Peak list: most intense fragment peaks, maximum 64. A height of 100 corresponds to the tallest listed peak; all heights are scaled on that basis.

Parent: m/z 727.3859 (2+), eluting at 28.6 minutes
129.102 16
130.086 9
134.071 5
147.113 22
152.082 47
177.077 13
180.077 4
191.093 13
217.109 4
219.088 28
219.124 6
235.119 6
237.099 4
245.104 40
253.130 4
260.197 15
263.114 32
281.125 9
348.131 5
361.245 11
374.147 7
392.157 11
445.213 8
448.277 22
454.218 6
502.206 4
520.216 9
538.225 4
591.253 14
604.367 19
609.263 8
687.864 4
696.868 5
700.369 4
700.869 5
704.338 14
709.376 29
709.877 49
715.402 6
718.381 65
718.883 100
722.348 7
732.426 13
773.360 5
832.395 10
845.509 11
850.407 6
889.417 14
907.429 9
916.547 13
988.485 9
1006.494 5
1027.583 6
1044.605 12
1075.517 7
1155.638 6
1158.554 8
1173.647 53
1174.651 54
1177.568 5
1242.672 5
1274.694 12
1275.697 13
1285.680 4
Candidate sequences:
1. (ac)-HTEQALQGVSTLK, probability 0.80
What each peak is: y1-H2O (129.102), y1-NH3 (130.086), y1 (147.113), a1 (152.082), b1 (180.077), a2 (253.130), y2 (260.197), b2-H2O (263.114), b2 (281.125), y3 (361.245), b3-H2O (392.157), b8-H2O++ (445.213), y4 (448.277), b8++ (454.218), b4-H2O (520.216), b4 (538.225), b5-H2O (591.253), y6 (604.367), b5 (609.263), b6-H2O (704.338), y7-NH3 (715.402), precursor-H2O++ (718.381), precursor-H2O++ isotope (718.883), b6 (722.348), y7 (732.426), b7-H2O (832.395), y8 (845.509), b7 (850.407), b8-H2O (889.417), b8 (907.429), y9 (916.547), b9-H2O (988.485), b9 (1006.494), y10-NH3 (1027.583), y10 (1044.605), b10-H2O (1075.517), y11-H2O (1155.638), y11 (1173.647), y11 isotope (1174.651), y12 (1274.694), y12 isotope (1275.697)

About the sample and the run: Species sampled: Prevotella intermedia ATCC 25611 = DSM 20706. Sample details: strain: ATCC 25611. Proteins were digested with trypsin. Instrument | Orbitrap Fusion Lumos.